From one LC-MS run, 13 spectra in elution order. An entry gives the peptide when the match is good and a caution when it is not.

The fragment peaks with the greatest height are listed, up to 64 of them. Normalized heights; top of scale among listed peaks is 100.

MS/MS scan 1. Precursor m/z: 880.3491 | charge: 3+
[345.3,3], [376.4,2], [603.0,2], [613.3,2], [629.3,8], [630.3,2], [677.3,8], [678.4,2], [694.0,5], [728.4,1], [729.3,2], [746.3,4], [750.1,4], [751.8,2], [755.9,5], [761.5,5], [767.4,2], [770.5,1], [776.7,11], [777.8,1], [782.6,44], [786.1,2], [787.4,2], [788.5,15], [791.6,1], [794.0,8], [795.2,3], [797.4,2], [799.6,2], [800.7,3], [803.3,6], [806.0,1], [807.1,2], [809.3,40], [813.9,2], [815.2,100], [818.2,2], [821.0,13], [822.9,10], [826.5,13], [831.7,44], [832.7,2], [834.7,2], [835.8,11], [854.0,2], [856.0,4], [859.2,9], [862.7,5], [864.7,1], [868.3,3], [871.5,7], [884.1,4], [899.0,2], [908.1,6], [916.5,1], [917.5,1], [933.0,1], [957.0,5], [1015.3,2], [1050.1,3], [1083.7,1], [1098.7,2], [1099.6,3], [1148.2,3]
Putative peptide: (tmt)-DGSGT(ph)PSRHS(ph)LS(ph)GSS(ph)PGM(ox)K(tmt) [0.25] / (tmt)-DGS(ph)GTPSRHS(ph)LS(ph)GSS(ph)PGM(ox)K(tmt) [0.10] / (tmt)-DGSGTPS(ph)RHS(ph)LS(ph)GSS(ph)PGM(ox)K(tmt) [0.05] / (tmt)-DGSGT(ph)PS(ph)RHSLS(ph)GSS(ph)PGM(ox)K(tmt) [0.05]
These differ only in where the modification sits.
Fragment assignments for the first candidate: b12++ (826.5); y13-H3PO4++ (859.2); b5-H3PO4 (629.3); y4 (677.3); y14++ (957.0); b11-H3PO4++ (694.0); y12-H2O++ (856.0); y5-H3PO4 (746.3); b1 (345.3); y18++ (1148.2); b5-H3PO4 13C (630.3); y4 13C (678.4)

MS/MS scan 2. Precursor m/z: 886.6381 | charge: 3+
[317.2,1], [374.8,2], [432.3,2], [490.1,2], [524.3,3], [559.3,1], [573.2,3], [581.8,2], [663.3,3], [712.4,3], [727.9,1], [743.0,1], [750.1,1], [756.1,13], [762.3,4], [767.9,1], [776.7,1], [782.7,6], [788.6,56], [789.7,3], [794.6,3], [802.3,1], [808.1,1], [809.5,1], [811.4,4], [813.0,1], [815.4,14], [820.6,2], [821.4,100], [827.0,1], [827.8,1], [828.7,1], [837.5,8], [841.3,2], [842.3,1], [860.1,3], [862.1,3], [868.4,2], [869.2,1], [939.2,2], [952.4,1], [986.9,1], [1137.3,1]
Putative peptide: (tmt)-EMS(ph)S(ph)DS(ph)EYDS(ph)DDDRTK(tmt) [0.85]
Calculated monoisotopic mass: 2656.8973 Da
Mass error: -1.8 ppm
Matched intensity: 8%
Backbone bonds with an ion: 3 of 15
Source protein: Eukaryotic translation initiation factor 5B (EIF5B, O60841)
Fragment assignments: y11-H3PO4++ (811.4); y9++ (712.4); y7-H3PO4++ (524.3); y9-H3PO4++ (663.3); y7++ (573.2); y8-H3PO4++ (581.8); y4++ (374.8)

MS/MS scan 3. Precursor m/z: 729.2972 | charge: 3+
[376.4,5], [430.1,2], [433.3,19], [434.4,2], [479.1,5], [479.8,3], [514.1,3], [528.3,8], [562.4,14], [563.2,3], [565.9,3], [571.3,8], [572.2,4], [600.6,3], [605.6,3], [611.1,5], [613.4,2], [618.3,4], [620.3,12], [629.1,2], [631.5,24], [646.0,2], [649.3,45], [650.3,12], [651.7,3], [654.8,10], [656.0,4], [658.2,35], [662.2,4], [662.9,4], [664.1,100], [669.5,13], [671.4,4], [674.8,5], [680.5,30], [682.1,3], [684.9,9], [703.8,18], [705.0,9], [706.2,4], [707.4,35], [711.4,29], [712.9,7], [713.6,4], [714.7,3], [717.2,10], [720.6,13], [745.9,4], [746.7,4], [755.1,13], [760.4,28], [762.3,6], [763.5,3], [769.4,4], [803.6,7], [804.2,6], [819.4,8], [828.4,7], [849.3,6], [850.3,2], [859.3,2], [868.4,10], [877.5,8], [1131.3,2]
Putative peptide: (tmt)-RYS(ph)GS(ph)DS(ph)DSISEGK(tmt) [0.65] / (tmt)-RY(ph)S(ph)GSDS(ph)DSISEGK(tmt) [0.10] / (tmt)-RYS(ph)GS(ph)DSDS(ph)ISEGK(tmt) [0.10] / (tmt)-RY(ph)SGS(ph)DS(ph)DSISEGK(tmt) [0.05]
These differ only in where the modification sits.
Source protein: Chromodomain-helicase-DNA-binding protein 1 (CHD1, O14646)
Fragment assignments for the first candidate: b9-H3PO4++ (664.1); y4 (649.3); y10-H3PO4++ (658.2); y10++ (707.4); b10-H2O++ (760.4); y4-H2O (631.5); y2 (433.3); b9-H2O++ (703.8); y3 (562.4); b10-H3PO4++ (720.6); b8++ (669.5); b8-H3PO4++ (620.3); y4 13C (650.3); b12-H2O++ (868.4); b12++ (877.5); y12++ (819.4); b9++ (712.9); b12-H3PO4++ (828.4); y1 (376.4); b10++ (769.4); b3-H3PO4 (618.3); y3 13C (563.2); y2 13C (434.4)

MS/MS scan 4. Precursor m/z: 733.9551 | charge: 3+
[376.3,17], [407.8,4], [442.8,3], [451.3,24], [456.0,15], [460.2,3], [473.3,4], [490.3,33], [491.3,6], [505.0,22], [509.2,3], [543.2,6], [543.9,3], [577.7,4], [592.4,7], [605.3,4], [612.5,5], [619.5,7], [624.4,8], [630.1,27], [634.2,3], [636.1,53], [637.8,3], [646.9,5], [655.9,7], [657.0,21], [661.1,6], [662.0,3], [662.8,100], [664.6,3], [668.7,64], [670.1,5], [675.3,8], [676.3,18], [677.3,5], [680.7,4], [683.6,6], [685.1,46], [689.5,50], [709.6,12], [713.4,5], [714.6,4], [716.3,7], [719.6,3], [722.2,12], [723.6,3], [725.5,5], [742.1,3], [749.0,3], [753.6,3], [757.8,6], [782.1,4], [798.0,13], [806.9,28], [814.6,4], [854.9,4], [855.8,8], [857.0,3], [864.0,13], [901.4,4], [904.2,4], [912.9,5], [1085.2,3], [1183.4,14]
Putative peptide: (tmt)-EFVS(ph)S(ph)DESS(ph)SGENK(tmt) [0.45] / (tmt)-EFVS(ph)S(ph)DESSS(ph)GENK(tmt) [0.25] / (tmt)-EFVS(ph)S(ph)DES(ph)SSGENK(tmt) [0.20]
These differ only in where the modification sits.
Source protein: FACT complex subunit SSRP1 (SSRP1, Q08945)
Fragment assignments for the first candidate: b8++ (636.1); y2 (490.3); b12-H3PO4++ (806.9); y4 (676.3); y1 (376.3); b7 (1183.4); y11++ (798.0); b13-H3PO4++ (864.0); b12++ (855.8); y3 (619.5); b7-H3PO4++ (543.2); y2 13C (491.3); y4 13C (677.3); b3 (605.3); y7++ (509.2); y7-H3PO4++ (460.2)

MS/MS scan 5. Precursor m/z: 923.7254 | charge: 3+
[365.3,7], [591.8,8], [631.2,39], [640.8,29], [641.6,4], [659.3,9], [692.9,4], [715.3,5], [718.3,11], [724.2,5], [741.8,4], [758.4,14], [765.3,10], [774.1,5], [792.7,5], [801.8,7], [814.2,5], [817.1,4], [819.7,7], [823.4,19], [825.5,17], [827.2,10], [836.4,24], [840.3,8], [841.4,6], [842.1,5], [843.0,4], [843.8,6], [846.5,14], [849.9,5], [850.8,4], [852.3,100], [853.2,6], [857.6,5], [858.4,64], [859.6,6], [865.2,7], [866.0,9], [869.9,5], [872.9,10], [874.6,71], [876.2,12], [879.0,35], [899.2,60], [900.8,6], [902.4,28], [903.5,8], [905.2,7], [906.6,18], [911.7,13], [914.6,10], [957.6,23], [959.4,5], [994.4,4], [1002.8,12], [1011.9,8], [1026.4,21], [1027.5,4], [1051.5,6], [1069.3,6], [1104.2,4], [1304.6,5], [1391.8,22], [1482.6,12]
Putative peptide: (tmt)-ALSSAVQAS(ph)PTS(ph)PGGS(ph)PSSPSSGQR [0.75]
Fragment assignments: y6 (631.2); y13++ (640.8); y9 (902.4); b8 (957.6); b18++ or b9-H3PO4 (1026.4); y16++ (823.4); y17++ (906.6); b6 (758.4); y7 (718.3); b5 (659.3); y9 13C (903.5); y13-H3PO4++ (591.8); b15-H3PO4++ (801.8); y10-H2O (1051.5); b11-H2O (1304.6); y14++ (724.2); y14-H2O++ (715.3)

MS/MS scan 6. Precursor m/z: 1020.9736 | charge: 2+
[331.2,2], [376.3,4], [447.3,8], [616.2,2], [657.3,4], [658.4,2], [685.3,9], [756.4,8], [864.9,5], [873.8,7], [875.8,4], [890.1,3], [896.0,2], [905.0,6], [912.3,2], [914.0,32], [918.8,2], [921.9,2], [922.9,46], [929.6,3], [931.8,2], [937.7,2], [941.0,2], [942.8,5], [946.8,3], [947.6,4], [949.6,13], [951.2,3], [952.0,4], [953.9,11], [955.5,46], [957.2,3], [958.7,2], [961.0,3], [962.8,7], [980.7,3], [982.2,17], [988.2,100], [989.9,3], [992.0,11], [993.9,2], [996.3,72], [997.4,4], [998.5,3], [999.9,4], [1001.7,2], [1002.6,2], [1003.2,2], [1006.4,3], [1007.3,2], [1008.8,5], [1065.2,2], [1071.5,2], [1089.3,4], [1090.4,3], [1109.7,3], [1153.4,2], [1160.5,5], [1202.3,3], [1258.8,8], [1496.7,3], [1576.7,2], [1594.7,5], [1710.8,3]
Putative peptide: (tmt)-TPTSS(ph)PAS(ph)S(ph)PLVAK(tmt) [0.75]
Fragment assignments: b5-H3PO4 (685.3); y9 (1258.8); y2 (447.3); y5 (756.4); y9-H3PO4 (1160.5); b12 (1594.7); y1 (376.3); y13 (1710.8); b12-H3PO4 (1496.7); b1 (331.2); b4 (616.2); b12-H2O (1576.7)

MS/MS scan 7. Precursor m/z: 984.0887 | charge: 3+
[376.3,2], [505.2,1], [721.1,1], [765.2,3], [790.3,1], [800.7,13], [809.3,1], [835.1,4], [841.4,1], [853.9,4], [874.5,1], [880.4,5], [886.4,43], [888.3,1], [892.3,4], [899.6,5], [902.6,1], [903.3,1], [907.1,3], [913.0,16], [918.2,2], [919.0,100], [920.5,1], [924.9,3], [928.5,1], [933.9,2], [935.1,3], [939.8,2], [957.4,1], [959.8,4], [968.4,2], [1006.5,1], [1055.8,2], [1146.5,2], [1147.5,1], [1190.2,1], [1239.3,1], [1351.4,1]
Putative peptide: (tmt)-SAASPVVSSMPERAS(ph)ES(ph)S(ph)SEEK(tmt) [0.50] / (tmt)-SAASPVVSSMPERAS(ph)ES(ph)SS(ph)EEK(tmt) [0.30] / (tmt)-SAASPVVSSMPERAS(ph)ESS(ph)S(ph)EEK(tmt) [0.10]
These differ only in where the modification sits.
Source protein: Protein SON (SON, P18583)
Fragment assignments for the first candidate: y13-H3PO4++ (919.0); b14++ (800.7); b16-H3PO4++ (899.6); y12-H3PO4++ (853.9); b15-H3PO4++ (835.1); b13++ (765.2); b10 (1146.5); b10 13C (1147.5)

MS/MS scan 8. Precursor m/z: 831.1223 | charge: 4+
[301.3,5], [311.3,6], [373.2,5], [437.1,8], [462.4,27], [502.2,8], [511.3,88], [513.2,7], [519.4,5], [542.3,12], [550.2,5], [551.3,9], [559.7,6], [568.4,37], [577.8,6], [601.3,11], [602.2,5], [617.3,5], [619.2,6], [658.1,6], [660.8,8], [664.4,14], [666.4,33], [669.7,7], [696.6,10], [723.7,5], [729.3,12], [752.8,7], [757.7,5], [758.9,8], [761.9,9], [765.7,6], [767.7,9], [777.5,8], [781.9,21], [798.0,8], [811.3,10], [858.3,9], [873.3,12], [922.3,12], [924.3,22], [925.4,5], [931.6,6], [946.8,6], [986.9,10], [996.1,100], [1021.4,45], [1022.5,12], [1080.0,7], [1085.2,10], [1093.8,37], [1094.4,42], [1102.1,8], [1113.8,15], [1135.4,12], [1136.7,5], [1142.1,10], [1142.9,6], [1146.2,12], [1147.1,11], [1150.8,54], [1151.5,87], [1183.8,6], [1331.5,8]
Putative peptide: (tmt)-HGGS(ph)PQPLATT(ph)PLSQEPVNPPSEAS(ph)PTR [0.50] / (tmt)-HGGS(ph)PQPLAT(ph)TPLSQEPVNPPSEAS(ph)PTR [0.25] / (tmt)-HGGS(ph)PQPLATTPLS(ph)QEPVNPPSEAS(ph)PTR [0.10]
These differ only in where the modification sits.
Source protein: Serine/arginine repetitive matrix protein 2 (SRRM2, Q9UQ35)
Fragment assignments for the first candidate: b16++ (996.1); y9++ (511.3); b19++ (1151.5); y9 (1021.4); b18++ (1094.4); y10++ (568.4); y12++ (666.4); y9-H3PO4++ or y8++ (462.4); y8 (924.3); y9 13C (1022.5); b6 (873.3); y7-H3PO4 (729.3); b8++ (542.3); y10 (1135.4); b15-H2O++ (922.3); b19-H2O++ (1142.1); b16-H2O++ (986.9); b14-H2O++ (858.3); b19-H3PO4++ (1102.1); b6++ or b7-H3PO4++ (437.1); y12 (1331.5); y5-H3PO4 (513.2); b11-H3PO4++ (669.7); b9++ (577.8); b16-H3PO4++ (946.8); b15++ (931.6); y3 (373.2); y8 13C (925.4); y10-H3PO4++ (519.4); y12-H3PO4++ (617.3); b4-H3PO4 (550.2)

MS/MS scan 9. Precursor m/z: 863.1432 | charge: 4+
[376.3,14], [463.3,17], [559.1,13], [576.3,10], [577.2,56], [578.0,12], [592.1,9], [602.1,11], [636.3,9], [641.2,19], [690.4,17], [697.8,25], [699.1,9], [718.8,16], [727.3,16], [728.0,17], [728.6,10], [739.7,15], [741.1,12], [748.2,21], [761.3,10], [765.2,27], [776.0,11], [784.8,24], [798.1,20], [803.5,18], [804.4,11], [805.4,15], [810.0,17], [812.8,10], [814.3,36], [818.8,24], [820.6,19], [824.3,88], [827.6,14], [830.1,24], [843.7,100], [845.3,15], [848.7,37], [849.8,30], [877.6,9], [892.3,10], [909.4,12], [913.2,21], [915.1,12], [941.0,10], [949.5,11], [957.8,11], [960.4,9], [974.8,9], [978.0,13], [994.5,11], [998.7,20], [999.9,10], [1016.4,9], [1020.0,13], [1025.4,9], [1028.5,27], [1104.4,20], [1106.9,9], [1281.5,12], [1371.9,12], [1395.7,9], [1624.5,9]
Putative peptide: (tmt)-GES(ph)ASPANEEITEEQNGTAN(deam)GFSEINSK(tmt) [0.70] / (tmt)-GES(ph)ASPANEEITEEQN(deam)GTANGFSEINSK(tmt) [0.20]
Source protein: Polycomb protein SUZ12 (SUZ12, Q15022)
Fragment assignments for the first candidate: y3 (577.2); y14++ (848.7); y17++ or b18-H3PO4++ (1028.5); b16++ (998.7); y4 (690.4); y2 (463.3); y12++ (728.0); y1 (376.3); y16++ or b17-H3PO4++ (978.0); b7 (909.4); y3 13C (578.0); b10 (1281.5); b5 (741.1); b16-H3PO4++ (949.5); b14++ (877.6); b13 (1624.5); b4-H2O (636.3)

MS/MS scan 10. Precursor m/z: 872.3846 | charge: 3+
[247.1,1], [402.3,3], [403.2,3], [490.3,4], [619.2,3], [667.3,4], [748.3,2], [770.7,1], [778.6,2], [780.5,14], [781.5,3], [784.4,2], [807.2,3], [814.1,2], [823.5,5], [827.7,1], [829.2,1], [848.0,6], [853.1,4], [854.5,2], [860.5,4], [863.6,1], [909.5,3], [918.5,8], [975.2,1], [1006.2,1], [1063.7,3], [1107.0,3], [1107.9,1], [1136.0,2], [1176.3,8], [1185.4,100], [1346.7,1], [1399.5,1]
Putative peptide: (tmt)-TAPPALPTGYDS(ph)EEEEESRPM [0.65] / (tmt)-TAPPALPT(ph)GYDSEEEEESRPM [0.20] / (tmt)-TAPPALPTGY(ph)DSEEEEESRPM [0.10]
These differ only in where the modification sits.
Source protein: Bromodomain-containing protein 2 (BRD2, P25440)
Fragment assignments for the first candidate: b19++ (1185.4); b6 (780.5); b19-H2O++ or b19-NH3++ (1176.3); y15++ (918.5); y4 (490.3); b5 (667.3); y5 (619.2); b18++ (1107.0); b2 (402.3); y15-H2O++ (909.5); b6 13C (781.5); b17++ (1063.7); y6 (748.3); y2 (247.1)

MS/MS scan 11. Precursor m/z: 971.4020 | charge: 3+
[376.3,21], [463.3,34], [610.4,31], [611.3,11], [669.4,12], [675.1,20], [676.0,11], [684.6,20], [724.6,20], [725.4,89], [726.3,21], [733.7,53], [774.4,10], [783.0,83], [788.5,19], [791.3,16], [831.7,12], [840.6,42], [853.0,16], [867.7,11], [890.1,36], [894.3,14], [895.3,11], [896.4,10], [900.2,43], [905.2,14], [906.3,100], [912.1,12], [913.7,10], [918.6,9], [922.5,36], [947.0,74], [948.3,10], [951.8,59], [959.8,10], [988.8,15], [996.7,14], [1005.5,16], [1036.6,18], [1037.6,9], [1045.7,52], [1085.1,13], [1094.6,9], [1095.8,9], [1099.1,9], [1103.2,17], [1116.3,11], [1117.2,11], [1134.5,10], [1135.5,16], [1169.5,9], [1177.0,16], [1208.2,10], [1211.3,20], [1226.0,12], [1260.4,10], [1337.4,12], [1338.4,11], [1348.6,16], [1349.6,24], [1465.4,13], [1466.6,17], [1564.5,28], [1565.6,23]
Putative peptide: (tmt)-GQES(ph)SS(ph)DQEQVDVES(ph)IDFSK(tmt) [0.35] / (tmt)-GQES(ph)S(ph)SDQEQVDVES(ph)IDFSK(tmt) [0.35] / (tmt)-GQESS(ph)S(ph)DQEQVDVES(ph)IDFSK(tmt) [0.25]
These differ only in where the modification sits.
Source protein: Chromosome alignment-maintaining phosphoprotein 1 (CHAMP1, Q96JM3)
Fragment assignments for the first candidate: y4 (725.4); b11++ (783.0); b10++ or b11-H3PO4++ (733.7); b16-H3PO4++ (1045.7); b12++ (840.6); b13++ (890.1); y2 (463.3); y3 (610.4); b11 (1564.5); b11 13C (1565.6); y4 13C (726.3); y1 (376.3); b10-H3PO4++ (684.6); y11++ (788.5); y7-H3PO4 (1036.6); b17-H3PO4++ (1103.2); b11-H3PO4 (1466.6); y6 (1005.5); y12++ (853.0); b12-H3PO4++ (791.3); y9 (1348.6); y8-H3PO4 (1135.5); b15-H3PO4++ (988.8); b10 (1465.4); b9 (1337.4); y3 13C (611.3); b9 13C (1338.4); y7 (1134.5); b6-NH3 (948.3); b8 (1208.2); y7-H3PO4 13C (1037.6); b16++ (1094.6)

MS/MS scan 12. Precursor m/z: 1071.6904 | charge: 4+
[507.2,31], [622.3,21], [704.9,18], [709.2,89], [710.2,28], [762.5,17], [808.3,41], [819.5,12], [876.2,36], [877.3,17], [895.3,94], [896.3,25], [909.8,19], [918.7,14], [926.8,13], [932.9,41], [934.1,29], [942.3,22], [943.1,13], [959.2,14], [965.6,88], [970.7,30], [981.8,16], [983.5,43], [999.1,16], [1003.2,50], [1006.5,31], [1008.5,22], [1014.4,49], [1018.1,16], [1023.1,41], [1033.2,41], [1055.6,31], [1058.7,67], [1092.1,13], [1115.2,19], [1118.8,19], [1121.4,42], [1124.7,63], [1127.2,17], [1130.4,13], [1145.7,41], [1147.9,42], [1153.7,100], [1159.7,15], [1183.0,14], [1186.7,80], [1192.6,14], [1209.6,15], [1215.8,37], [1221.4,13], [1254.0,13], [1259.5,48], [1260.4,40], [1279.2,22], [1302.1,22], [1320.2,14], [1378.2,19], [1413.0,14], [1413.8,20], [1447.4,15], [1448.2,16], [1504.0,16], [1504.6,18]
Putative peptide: (tmt)-K(tmt)RSS(ph)S(ph)EDDDLDVES(ph)DFDDASINSYSVSDGSTSR [0.30] / (tmt)-K(tmt)RS(ph)SS(ph)EDDDLDVES(ph)DFDDASINSYSVSDGSTSR [0.30] / (tmt)-K(tmt)RS(ph)S(ph)SEDDDLDVES(ph)DFDDASINSYSVSDGSTSR [0.25] / (tmt)-K(tmt)RSS(ph)S(ph)EDDDLDVESDFDDAS(ph)INSYSVSDGSTSR [0.10]
These differ only in where the modification sits.
Source protein: Chromodomain-helicase-DNA-binding protein 4 (CHD4, Q14839)
Fragment assignments for the first candidate: y9 (895.3); y7 (709.2); y12 (1259.5); b12++ (983.5); y8 (808.3); y12 13C (1260.4); b10++ (876.2); y5 (507.2); y7 13C (710.2); y9 13C (896.3); y6 (622.3); b7++ (704.9); b8++ (762.5); b13-H3PO4++ (999.1); y22++ (1209.6); b17++ (1320.2); b19++ (1413.0); b26+++ (1192.6); b24+++ (1130.4)

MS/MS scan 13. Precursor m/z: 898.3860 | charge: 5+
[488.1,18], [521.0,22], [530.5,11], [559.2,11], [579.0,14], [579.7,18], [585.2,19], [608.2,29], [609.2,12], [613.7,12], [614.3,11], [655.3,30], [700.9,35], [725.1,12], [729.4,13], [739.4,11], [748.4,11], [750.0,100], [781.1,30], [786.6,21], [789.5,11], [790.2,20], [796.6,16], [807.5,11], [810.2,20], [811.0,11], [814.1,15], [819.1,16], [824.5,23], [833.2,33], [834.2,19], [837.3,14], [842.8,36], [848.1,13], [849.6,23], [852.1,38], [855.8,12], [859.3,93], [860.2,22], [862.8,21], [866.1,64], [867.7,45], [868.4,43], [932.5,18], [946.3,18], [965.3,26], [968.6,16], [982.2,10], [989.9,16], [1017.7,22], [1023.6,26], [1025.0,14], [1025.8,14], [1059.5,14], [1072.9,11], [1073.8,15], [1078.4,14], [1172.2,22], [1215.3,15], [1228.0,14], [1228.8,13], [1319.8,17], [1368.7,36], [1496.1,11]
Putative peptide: (tmt)-QSHFPETLGPPSASSPES(ph)PVLAAS(ph)PEPWGPS(ph)PAAS(ph)PESR [0.35] / (tmt)-QSHFPETLGPPSASS(ph)PESPVLAAS(ph)PEPWGPS(ph)PAAS(ph)PESR [0.25] / (tmt)-QSHFPETLGPPS(ph)ASSPESPVLAAS(ph)PEPWGPS(ph)PAAS(ph)PESR [0.10] / (tmt)-QSHFPETLGPPSAS(ph)SPESPVLAAS(ph)PEPWGPS(ph)PAAS(ph)PESR [0.10]
These differ only in where the modification sits.
Fragment assignments for the first candidate: y13++ (750.0); y24++ (1368.7); y13-H3PO4++ (700.9); y5 (655.3); y11++ (608.2); y21++ (1172.2); y15++ (862.8); b13++ (790.2); y4 (488.1); y16++ (946.3); y10++ (579.7); y24-H3PO4++ or y23++ (1319.8); y18-H3PO4++ (968.6); b17++ (989.9); y11 (1215.3); y19++ or b18++ (1073.8); b21++ (1228.0); y19-H3PO4++ or b18-H3PO4++ (1025.0); b4 (729.4); b26++ (1496.1)

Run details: Taxon: Homo sapiens. The study examines how short (3 h) amino acid withdrawal remodels the phosphoproteome of cytosolic and nuclear fractions of HEK293T cells. Fractionated samples from fed and starved cells were combined by TMT labelling, enriched for phosphopeptides and split into high-pH fractions. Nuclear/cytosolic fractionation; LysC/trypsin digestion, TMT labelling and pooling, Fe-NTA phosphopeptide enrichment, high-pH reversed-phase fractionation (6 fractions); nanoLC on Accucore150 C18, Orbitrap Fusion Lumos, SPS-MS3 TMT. Sample conditions: strain: HEK293T; material: cells; extract: phosphopeptide enrichment (Fe-NTA); fraction: 3. The proteins had been digested by trypsin. Acquisition: CID on Orbitrap Fusion Lumos. MS2 resolution: low (0.5 m/z tolerance).